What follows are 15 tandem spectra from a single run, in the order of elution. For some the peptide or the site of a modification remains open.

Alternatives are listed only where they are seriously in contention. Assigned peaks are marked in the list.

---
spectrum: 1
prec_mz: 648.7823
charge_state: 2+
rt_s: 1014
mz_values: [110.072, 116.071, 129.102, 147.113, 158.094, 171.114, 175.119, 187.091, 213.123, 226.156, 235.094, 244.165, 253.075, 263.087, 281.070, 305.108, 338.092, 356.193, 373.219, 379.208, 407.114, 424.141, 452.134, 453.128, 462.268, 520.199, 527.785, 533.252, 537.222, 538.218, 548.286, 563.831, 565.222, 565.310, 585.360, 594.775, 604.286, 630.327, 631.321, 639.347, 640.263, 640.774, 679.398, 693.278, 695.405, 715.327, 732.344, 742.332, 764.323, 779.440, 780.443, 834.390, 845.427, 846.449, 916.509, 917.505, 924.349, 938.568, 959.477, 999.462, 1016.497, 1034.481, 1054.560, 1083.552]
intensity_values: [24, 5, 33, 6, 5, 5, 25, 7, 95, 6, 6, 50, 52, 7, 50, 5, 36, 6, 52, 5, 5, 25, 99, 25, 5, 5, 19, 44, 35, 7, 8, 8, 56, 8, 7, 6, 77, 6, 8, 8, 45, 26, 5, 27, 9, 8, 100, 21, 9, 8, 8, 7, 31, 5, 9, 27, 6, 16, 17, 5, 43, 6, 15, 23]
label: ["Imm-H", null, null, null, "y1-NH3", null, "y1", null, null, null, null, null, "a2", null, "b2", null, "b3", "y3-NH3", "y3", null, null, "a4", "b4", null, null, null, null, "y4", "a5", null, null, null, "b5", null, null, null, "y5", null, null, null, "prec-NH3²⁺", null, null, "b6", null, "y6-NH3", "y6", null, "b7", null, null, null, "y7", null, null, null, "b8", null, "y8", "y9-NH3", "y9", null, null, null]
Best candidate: C(pyrocam)HGNIQAC(cam)PTR (prob. 75%); else other (prob. 25%)
Neutral mass: 1295.550 Da

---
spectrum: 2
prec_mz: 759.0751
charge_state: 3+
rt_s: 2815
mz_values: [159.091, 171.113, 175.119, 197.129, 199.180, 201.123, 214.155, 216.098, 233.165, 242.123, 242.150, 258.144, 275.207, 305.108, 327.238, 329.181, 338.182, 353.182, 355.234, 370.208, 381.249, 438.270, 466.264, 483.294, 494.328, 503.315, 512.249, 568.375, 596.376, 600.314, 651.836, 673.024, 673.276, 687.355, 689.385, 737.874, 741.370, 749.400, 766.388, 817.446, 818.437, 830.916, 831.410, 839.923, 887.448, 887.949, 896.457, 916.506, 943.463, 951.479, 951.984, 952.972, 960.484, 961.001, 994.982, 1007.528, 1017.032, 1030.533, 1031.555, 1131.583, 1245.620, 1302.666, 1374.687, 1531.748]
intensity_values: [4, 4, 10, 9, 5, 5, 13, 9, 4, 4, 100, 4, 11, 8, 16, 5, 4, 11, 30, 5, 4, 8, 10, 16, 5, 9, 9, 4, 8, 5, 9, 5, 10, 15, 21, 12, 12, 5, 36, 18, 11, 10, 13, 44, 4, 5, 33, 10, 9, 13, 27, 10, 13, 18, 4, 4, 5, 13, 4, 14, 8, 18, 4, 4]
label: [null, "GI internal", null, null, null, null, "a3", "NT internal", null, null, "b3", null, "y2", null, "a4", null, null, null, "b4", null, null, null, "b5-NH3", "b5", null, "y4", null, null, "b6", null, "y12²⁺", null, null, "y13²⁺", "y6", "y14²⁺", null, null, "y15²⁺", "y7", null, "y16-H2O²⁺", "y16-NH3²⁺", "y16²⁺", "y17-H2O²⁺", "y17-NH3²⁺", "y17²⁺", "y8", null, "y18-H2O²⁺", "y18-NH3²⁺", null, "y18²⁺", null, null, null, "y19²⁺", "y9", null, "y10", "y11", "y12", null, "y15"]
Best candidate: AGIIQLFGTAGNTNVQGEEVKK selected as M+1 (prob. 99%)
Calculated monoisotopic mass: 2273.2016 Da
Neutral mass: 2274.203 Da (M+1 peak)
Order taken from the database: A1-I3, G17-E18, E19-V20

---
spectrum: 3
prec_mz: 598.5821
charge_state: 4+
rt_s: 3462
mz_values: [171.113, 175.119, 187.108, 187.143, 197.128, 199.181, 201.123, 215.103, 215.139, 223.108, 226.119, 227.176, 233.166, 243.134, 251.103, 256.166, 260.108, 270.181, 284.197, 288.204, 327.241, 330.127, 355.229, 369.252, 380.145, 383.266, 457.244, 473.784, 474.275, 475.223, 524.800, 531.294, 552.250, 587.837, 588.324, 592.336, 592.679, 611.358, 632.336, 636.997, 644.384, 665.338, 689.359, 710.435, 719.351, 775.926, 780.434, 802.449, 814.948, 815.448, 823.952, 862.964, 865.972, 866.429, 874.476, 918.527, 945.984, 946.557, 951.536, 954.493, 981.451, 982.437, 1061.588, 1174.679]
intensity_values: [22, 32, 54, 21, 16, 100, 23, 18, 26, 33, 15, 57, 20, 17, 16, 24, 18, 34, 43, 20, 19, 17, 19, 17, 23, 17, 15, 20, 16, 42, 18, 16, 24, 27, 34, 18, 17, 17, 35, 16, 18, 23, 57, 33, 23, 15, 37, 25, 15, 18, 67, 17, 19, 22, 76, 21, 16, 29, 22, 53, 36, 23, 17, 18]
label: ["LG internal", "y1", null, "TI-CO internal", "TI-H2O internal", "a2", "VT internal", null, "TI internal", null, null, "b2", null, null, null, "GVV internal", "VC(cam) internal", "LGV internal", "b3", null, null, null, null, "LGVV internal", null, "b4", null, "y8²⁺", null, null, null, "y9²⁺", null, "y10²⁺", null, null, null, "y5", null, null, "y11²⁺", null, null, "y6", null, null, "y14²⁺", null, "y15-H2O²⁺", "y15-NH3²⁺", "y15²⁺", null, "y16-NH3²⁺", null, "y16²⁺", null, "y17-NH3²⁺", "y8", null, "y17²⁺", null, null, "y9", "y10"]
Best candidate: ILGVVC(cam)TSGNTILDHVVTHVVR selected as M+2 (prob. 99%)
Calculated monoisotopic mass: 2388.2947 Da
Neutral mass: 2390.299 Da (M+2 peak)
Order taken from the database: G9-T11, H15-V16, T18-V21

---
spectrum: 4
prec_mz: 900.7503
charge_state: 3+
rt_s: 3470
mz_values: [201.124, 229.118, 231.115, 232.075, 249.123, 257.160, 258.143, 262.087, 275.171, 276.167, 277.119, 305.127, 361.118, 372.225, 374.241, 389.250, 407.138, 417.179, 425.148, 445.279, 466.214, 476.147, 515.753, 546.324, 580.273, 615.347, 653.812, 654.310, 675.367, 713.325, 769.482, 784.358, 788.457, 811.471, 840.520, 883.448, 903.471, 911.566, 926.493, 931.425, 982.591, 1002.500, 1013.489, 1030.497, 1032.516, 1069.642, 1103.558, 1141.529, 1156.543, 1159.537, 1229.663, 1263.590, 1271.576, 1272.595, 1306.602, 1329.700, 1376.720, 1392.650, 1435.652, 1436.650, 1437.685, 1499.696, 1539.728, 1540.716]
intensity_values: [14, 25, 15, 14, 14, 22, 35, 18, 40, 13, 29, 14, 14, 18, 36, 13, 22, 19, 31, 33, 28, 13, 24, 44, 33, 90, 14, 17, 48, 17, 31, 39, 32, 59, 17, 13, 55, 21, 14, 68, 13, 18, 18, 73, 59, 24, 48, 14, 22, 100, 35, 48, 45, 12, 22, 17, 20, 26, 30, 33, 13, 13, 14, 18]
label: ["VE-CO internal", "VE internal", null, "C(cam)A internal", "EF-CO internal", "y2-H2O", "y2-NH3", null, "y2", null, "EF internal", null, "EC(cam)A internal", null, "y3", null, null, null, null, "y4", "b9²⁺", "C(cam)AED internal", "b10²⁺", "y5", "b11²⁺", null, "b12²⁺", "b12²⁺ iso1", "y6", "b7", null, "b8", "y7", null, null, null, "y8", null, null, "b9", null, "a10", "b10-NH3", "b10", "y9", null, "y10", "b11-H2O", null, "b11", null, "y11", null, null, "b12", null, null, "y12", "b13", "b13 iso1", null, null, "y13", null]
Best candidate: EGRPSGEAFVEFEC(cam)AEDLETAVQK selected as M+2 (prob. 99%)
Calculated monoisotopic mass: 2697.2228 Da
Neutral mass: 2699.229 Da (M+2 peak)
Order taken from the database: E1-E7, Q23-K24

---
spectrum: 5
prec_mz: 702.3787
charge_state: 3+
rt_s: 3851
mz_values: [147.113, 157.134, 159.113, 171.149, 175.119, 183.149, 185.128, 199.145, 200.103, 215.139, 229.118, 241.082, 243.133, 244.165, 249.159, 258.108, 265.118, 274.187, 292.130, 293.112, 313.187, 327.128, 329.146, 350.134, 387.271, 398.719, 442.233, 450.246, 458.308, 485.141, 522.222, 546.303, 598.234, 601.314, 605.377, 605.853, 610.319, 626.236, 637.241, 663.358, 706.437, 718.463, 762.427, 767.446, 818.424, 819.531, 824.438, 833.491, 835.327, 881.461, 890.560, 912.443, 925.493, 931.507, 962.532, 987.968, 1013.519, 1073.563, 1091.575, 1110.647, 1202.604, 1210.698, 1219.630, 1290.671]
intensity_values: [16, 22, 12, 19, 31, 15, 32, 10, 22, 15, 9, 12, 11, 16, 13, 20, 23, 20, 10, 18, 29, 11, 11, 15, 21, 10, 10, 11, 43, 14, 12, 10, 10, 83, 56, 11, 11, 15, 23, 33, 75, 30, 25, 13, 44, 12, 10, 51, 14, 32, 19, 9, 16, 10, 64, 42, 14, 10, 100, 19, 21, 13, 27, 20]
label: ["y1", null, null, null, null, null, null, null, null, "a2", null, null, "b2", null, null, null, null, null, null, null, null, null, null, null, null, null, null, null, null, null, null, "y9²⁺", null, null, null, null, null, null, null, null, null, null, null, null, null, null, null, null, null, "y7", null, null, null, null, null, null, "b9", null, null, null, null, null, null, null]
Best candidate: LEGKLDIEDPISEYELIK selected as M+1 (prob. 35%); else other (prob. 65%)
Neutral mass: 2104.114 Da (M+1 peak)

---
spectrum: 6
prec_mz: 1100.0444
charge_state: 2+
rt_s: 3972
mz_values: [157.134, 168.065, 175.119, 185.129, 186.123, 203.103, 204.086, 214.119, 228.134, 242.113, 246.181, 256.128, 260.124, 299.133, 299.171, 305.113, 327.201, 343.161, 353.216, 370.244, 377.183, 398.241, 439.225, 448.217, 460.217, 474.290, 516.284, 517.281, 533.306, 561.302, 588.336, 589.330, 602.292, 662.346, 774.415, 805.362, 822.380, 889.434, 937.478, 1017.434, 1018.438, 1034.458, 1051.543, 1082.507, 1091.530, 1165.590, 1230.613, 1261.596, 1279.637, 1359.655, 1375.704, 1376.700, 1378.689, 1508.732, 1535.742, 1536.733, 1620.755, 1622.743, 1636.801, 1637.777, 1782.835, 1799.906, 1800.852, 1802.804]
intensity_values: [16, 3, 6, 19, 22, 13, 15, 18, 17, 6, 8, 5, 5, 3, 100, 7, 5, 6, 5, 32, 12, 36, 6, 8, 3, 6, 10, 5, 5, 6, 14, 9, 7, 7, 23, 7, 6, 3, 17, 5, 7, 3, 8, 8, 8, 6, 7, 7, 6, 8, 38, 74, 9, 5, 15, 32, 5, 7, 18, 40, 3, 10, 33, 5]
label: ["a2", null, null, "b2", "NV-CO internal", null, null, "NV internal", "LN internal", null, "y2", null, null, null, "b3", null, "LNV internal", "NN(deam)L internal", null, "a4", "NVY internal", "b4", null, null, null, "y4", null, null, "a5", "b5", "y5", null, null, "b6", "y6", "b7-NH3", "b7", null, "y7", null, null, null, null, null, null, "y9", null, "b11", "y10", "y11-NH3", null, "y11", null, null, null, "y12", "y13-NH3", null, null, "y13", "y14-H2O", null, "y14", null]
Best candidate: ALNVYTC(cam)PNN(deam)LYWNDIVK selected as M+1 (prob. 75%); else ALNVYTC(cam)PN(deam)NLYWNDIVK selected as M+1 (prob. 15%)
Neutral mass: 2198.074 Da (M+1 peak)

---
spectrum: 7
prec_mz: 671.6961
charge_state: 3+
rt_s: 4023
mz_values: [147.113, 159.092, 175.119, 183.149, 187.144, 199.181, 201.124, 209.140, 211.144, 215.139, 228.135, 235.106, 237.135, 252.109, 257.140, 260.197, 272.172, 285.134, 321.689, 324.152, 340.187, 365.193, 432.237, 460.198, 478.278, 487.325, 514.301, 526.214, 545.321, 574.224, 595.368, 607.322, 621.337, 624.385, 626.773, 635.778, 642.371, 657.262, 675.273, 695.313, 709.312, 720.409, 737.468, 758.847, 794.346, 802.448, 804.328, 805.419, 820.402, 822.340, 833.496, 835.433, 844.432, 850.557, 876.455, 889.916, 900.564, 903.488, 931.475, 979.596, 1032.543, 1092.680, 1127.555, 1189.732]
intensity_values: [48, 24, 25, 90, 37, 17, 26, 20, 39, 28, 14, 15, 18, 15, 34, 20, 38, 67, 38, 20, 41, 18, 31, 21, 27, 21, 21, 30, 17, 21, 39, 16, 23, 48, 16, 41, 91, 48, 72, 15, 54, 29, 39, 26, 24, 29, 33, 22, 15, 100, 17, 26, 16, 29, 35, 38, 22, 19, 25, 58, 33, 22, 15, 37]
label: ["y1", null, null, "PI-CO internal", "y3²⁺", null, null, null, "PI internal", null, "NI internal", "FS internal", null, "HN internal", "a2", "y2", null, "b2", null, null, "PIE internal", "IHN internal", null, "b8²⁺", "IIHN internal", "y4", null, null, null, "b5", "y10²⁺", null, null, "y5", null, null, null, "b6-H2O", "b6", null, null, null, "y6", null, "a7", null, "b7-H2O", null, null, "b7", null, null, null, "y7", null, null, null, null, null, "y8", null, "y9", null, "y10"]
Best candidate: HFSSDTFPIEIIHNIIK selected as M+2 (prob. 99%)
Calculated monoisotopic mass: 2010.0575 Da
Neutral mass: 2012.066 Da (M+2 peak)
Order taken from the database: H1-F2, S3-D5

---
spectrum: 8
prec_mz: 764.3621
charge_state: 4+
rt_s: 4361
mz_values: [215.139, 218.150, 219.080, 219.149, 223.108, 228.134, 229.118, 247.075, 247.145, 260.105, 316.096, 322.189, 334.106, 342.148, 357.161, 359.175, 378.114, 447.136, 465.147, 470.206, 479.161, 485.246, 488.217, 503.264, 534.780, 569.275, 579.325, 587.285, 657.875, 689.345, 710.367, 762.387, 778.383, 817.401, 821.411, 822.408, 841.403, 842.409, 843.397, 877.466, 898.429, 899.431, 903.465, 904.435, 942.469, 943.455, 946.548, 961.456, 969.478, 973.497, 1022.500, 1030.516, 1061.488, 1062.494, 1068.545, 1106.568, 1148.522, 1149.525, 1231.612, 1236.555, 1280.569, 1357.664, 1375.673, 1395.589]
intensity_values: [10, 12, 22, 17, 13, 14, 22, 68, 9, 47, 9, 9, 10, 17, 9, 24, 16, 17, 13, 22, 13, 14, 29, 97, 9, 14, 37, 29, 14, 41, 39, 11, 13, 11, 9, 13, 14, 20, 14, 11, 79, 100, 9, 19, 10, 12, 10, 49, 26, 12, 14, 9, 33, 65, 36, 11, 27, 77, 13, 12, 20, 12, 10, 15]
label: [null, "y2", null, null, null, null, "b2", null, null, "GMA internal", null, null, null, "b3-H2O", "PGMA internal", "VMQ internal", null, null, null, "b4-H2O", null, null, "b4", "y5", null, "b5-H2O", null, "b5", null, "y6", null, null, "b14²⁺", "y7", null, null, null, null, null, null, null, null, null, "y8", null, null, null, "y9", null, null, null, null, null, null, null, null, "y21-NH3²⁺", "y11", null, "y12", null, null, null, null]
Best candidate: EVMQVPGDDRPIAFVYSGMGSQWPGMAK selected as M+1 (prob. 90%)
Calculated monoisotopic mass: 3052.4245 Da
Neutral mass: 3053.419 Da (M+1 peak)
Order taken from the database: E1-V2, M3-Q4, P6-F14, V15-Y16, G18-M19, P24-M26, A27-K28

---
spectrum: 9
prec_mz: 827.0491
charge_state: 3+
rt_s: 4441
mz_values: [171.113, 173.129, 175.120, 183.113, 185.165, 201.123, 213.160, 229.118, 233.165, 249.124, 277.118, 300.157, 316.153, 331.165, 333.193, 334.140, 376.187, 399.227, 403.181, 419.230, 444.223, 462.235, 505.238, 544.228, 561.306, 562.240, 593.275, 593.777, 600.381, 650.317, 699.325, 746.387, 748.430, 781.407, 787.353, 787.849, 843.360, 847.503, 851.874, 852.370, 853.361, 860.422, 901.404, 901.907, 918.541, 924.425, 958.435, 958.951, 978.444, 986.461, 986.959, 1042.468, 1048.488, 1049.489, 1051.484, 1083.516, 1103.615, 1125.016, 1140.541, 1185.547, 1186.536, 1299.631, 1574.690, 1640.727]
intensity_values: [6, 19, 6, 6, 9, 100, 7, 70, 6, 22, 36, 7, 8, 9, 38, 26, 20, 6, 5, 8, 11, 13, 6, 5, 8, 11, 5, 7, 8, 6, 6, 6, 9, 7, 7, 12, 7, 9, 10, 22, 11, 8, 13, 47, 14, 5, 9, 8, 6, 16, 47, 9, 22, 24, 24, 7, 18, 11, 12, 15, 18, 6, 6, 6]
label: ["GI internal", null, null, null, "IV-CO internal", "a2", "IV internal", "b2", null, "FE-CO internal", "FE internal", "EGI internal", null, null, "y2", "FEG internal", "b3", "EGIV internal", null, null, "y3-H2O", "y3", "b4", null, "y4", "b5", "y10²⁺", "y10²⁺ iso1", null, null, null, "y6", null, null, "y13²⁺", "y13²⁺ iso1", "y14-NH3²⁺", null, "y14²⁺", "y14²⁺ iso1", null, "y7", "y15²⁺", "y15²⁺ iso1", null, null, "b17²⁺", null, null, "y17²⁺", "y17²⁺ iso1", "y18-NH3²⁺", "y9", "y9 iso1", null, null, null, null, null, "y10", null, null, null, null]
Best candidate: DLFEGIVEC(cam)DIHGMNGQVEWK selected as M+3 (prob. 80%); else DLFEGIVEC(cam)DIHGMN(deam)GQVEWK selected as M+2 (prob. 20%)
Neutral mass: 2478.125 Da (M+3 peak)

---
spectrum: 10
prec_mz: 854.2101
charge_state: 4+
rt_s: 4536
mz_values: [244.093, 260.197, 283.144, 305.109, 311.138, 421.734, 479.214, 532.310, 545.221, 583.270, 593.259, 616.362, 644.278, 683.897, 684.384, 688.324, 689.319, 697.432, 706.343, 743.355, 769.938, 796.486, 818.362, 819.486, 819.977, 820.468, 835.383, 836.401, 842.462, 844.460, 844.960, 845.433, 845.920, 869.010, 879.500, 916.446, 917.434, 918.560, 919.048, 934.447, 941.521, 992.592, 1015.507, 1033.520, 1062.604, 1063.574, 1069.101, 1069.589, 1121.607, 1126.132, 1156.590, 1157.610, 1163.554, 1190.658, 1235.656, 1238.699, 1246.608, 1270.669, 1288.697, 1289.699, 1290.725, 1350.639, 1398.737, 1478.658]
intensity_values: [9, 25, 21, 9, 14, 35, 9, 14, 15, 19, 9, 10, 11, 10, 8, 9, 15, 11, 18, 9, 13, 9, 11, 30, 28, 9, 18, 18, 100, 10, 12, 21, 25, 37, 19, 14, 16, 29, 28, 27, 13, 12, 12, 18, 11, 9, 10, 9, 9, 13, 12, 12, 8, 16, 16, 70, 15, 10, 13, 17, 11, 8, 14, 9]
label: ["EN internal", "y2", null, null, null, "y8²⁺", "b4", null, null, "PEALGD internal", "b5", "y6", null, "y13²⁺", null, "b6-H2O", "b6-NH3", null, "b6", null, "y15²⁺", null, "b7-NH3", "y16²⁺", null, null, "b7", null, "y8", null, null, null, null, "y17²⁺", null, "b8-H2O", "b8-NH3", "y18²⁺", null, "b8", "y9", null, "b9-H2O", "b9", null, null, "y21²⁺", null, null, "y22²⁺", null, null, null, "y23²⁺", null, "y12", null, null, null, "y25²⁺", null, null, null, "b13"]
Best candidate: TTFENIEVVENSDVVVVATKPSIVPEALGDIK selected as M+1 (prob. 99%)
Calculated monoisotopic mass: 3411.8025 Da
Neutral mass: 3412.811 Da (M+1 peak)
Order taken from the database: T1-E4, S12-D13, A18-T19, P21-I23, P25-E26, A27-D30, I31-K32

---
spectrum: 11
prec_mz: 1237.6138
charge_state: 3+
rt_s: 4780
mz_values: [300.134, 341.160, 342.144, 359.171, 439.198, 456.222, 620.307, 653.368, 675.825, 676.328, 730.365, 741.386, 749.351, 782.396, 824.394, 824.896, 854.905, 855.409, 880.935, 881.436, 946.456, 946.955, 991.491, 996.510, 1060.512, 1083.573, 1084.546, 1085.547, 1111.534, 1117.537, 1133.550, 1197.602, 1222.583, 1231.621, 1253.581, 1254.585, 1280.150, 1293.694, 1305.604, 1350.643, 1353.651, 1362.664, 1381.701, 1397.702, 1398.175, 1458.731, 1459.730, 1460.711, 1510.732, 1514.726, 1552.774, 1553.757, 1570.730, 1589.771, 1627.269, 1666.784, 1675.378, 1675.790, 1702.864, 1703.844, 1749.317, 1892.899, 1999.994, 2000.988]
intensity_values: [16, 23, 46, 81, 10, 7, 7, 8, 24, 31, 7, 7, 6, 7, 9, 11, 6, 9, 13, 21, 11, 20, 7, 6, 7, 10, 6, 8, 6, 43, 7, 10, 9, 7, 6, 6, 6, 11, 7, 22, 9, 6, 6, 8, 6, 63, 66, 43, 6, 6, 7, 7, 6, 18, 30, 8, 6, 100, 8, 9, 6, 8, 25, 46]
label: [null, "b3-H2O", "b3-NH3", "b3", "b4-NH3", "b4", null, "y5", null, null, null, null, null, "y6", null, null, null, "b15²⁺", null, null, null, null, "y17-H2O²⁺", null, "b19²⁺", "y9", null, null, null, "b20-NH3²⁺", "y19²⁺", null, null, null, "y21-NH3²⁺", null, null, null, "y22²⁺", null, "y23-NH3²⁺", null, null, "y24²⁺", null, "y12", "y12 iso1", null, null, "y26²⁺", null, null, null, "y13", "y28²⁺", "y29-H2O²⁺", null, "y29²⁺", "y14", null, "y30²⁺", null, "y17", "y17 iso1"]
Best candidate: NPFPPQYAAISEQHQ(deam)PAELMPMFSTIEYTITR selected as M+2 (prob. 80%); else NPFPPQYAAISEQ(deam)HQPAELMPMFSTIEYTITR selected as M+2 (prob. 5%)
Neutral mass: 3709.820 Da (M+2 peak)

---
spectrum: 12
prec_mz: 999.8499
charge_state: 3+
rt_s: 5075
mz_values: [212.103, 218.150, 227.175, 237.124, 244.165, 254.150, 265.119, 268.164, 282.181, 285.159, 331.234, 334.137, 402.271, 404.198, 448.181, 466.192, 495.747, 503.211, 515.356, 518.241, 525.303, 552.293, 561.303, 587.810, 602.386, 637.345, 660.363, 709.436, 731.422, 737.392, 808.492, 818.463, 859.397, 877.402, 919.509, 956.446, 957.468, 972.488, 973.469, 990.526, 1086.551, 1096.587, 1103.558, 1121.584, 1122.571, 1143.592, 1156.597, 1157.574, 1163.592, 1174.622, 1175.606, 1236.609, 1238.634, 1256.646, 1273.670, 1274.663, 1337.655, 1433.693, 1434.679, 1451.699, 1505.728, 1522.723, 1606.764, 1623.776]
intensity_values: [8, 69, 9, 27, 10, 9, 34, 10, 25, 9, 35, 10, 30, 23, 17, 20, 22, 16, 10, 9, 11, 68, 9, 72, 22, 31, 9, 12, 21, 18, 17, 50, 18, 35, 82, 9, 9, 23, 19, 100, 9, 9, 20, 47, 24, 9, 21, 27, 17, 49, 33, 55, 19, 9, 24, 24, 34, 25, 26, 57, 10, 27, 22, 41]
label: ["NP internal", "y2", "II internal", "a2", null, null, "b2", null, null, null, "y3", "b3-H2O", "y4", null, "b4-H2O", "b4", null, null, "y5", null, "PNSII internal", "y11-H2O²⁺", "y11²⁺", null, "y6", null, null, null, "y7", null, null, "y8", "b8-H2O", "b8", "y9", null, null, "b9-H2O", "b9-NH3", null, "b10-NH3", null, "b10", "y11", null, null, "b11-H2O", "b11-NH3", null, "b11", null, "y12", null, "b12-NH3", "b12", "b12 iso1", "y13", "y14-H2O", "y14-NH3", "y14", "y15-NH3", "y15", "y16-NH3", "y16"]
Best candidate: YTSNPNSIILAVVTANTDMATSESLAIAK selected as M+2 (prob. 99%)
Calculated monoisotopic mass: 2994.5220 Da
Neutral mass: 2996.528 Da (M+2 peak)
Order taken from the database: Y1-T2, S3-N4, P5-I8, M19-A20, A28-K29

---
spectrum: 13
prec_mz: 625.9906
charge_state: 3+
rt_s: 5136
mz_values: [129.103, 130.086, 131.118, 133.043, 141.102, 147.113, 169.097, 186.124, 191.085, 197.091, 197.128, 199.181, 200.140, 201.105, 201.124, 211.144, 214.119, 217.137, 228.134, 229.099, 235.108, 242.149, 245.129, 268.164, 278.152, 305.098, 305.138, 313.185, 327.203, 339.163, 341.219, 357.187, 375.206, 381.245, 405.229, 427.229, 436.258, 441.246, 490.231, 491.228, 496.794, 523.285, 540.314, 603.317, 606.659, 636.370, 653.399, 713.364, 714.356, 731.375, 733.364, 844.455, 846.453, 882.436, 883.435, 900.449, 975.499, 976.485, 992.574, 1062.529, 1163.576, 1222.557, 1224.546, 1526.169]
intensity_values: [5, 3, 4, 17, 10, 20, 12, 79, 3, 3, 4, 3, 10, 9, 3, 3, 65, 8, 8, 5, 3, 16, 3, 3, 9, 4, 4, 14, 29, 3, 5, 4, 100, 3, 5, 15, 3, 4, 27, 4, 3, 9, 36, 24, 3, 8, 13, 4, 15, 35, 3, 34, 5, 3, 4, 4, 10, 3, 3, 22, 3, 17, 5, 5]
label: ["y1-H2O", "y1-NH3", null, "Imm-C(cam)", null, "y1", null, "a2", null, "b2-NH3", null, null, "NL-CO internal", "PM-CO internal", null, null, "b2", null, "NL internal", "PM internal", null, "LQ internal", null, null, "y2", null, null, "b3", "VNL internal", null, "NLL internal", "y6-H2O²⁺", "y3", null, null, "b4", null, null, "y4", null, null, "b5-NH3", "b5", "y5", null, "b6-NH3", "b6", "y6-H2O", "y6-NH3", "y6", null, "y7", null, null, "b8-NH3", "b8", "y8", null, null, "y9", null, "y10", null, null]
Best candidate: NVVNLLC(cam)SMLQIDPMK selected as M+1 (prob. 99%)
Calculated monoisotopic mass: 1873.9464 Da
Neutral mass: 1874.950 Da (M+1 peak)
Order taken from the database: N1-V2

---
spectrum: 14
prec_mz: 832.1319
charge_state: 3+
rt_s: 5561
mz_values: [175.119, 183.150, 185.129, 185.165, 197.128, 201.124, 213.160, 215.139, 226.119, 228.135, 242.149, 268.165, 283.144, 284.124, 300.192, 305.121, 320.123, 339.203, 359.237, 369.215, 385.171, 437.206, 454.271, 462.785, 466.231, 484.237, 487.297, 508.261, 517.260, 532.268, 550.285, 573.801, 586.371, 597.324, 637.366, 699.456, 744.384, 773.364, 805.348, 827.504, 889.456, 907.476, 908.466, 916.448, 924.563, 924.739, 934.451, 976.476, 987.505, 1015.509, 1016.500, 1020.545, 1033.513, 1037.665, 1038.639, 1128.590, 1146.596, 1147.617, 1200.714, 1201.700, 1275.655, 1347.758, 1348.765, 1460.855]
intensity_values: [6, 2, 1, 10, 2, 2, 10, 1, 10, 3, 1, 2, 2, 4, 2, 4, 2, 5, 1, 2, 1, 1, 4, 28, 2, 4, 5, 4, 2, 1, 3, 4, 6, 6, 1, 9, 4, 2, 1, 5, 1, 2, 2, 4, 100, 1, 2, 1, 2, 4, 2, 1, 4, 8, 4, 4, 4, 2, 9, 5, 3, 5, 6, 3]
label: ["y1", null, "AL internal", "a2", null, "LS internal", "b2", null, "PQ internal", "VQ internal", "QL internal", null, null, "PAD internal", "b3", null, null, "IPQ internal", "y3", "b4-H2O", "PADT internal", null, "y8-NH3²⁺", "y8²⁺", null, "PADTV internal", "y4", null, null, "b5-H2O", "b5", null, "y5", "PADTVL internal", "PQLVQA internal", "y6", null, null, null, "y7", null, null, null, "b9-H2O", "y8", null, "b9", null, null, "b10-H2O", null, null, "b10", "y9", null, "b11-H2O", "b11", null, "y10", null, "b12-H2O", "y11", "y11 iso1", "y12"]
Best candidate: VLSSYPADTVLFYIPQLVQALR selected as M+1 (prob. 99%)
Calculated monoisotopic mass: 2492.3679 Da
Neutral mass: 2493.374 Da (M+1 peak)
Order taken from the database: V1-L2, S4-Y5, P6-T9, A20-L21

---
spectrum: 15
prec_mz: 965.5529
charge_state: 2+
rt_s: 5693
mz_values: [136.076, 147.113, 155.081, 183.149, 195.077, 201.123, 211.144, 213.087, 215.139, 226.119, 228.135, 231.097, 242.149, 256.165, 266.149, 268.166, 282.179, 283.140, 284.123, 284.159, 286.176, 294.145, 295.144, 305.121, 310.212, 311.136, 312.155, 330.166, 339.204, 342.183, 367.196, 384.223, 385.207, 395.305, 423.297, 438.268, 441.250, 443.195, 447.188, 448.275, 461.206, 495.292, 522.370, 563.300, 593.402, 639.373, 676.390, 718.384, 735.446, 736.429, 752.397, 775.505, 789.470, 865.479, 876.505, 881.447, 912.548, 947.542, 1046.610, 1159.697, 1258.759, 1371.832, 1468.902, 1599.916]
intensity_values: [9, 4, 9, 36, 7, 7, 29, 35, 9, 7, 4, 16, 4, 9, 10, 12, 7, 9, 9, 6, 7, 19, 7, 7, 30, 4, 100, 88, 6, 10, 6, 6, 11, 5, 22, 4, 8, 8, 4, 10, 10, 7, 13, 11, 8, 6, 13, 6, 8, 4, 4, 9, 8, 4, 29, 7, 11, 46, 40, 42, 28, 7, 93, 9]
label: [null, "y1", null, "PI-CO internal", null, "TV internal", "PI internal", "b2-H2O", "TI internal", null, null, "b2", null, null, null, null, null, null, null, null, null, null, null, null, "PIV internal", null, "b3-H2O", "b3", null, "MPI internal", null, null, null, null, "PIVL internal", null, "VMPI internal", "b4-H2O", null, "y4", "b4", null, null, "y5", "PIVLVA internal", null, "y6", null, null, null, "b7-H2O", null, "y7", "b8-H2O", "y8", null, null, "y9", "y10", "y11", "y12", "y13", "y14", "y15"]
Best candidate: ETVMPIVLVASIIDSTIK selected as M+1 (prob. 99%)
Calculated monoisotopic mass: 1928.0904 Da
Neutral mass: 1929.091 Da (M+1 peak)
Order taken from the database: E1-T2, S15-I17

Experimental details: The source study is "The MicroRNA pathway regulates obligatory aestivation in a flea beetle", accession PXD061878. The sample was obtained from Psylliodes chrysocephalus. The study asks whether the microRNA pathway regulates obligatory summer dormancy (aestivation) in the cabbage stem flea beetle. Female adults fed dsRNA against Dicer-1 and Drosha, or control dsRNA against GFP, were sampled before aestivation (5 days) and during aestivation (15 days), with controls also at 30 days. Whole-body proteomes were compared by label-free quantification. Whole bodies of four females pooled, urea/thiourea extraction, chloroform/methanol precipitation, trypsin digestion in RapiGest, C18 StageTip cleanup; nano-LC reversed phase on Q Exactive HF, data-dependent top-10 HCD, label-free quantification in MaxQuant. Sample conditions: material: whole body, adult females (pool of 4). Cleaved with trypsin. Fragmented using HCD.